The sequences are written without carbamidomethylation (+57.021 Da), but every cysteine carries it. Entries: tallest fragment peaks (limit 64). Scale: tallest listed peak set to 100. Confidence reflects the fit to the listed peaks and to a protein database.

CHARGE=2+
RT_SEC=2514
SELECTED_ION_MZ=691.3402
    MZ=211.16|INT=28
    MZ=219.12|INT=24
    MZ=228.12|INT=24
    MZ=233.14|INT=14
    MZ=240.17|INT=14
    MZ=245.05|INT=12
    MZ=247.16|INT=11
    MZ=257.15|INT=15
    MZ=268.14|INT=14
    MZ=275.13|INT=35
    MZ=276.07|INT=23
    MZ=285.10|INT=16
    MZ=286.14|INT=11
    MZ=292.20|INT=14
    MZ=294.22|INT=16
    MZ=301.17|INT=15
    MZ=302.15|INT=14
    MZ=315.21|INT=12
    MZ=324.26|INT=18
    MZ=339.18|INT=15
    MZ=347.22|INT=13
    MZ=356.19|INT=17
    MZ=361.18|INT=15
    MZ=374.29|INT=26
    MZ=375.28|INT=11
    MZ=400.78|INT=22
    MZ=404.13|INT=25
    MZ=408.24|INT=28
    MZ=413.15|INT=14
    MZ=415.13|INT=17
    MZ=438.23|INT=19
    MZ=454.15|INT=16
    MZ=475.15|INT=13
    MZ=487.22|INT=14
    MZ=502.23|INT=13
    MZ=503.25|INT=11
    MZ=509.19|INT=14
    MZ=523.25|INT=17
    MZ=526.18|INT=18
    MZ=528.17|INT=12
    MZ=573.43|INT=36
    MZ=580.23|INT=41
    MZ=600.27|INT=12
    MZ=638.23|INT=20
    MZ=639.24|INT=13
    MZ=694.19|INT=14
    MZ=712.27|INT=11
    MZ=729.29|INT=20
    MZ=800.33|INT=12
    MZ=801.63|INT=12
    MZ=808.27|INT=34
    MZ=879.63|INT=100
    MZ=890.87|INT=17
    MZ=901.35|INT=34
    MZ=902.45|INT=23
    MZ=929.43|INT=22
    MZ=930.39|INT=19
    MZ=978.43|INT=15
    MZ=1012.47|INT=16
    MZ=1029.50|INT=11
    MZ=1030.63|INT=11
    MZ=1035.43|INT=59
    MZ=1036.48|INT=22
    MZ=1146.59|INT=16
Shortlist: {"AFQGVADLGDNFK": "99%"}
Monoisotopic mass: 1380.6674 Da
Mass error: -1.1 ppm
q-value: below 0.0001
Observed mass: 1380.666 Da
What each peak is:
879.63  y8
1035.43  y10
580.23  y5
573.43  y11-H2O^2+
808.27  y7
408.24  y3
404.13  b4
219.12  b2
1036.48  y10 isotope
523.25  y4
294.22  y2
978.43  y9
347.22  b3 or y6^2+
475.15  a5
503.25  b5

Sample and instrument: This one is from Bacillus subtilis subsp. subtilis NCIB 3610 = ATCC 6051 = DSM 10. The sample: strain: NCIB 3610; material: pellicle biofilm cells; time: 28 h. The proteins underwent trypsin digestion. The method of fragmentation was HCD. The fragment scans are low resolution (about ±0.5 m/z).